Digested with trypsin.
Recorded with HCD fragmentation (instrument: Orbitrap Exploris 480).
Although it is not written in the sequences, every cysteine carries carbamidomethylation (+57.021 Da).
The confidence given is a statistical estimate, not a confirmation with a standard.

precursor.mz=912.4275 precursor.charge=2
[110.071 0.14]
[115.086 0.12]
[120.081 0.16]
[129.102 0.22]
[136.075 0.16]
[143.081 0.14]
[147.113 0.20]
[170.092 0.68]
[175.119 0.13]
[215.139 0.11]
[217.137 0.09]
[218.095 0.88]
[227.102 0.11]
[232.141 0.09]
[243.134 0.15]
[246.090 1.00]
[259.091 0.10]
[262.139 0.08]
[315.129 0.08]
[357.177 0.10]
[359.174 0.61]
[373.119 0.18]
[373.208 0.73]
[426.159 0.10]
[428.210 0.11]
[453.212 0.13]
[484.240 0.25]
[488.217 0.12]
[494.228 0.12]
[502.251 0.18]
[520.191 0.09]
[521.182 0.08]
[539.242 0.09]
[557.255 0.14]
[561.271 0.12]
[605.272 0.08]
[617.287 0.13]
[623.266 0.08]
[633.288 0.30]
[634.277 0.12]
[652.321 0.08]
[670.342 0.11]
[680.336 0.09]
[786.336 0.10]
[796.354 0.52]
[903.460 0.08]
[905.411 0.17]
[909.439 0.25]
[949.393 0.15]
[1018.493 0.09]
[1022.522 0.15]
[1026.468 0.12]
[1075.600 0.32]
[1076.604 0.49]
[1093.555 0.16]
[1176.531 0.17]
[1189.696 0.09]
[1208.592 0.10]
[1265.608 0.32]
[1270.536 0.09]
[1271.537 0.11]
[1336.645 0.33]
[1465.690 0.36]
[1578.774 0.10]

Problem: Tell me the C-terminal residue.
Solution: K = lysine.

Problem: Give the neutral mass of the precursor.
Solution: Applying (m/z − 1.00728) × 2 yields 1822.840 Da.

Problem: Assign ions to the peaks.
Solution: 147.113 y1 +K | 373.208 y3 +PE | 502.251 y4 +E | 633.288 y5 +M | 796.354 y6 +Y | 909.439 y7 +I | 1022.522 y8 +L | 1093.555 y9 +A | 1208.592 y10 +D | 1265.608 y11 +G | 1336.645 y12 +A | 1465.690 y13 +E | 1578.774 y14 +I | 246.090 b2 +NM | 359.174 b3 +I | 488.217 b4 +E | 129.102 y1-H2O | 484.240 y4-H2O | 218.095 a2 | 215.139 int IE-CO | 227.102 int EP | 243.134 int IE | 315.129 int AGDA | 357.177 int GDAL | 136.075 Imm-Y

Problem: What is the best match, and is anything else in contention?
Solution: NMIEAGDALIYMEPEK - near certain, 99%

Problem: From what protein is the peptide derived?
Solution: Leucine--tRNA ligase, cytoplasmic (Lars1, Q6ZPT2), residues 531 to 546.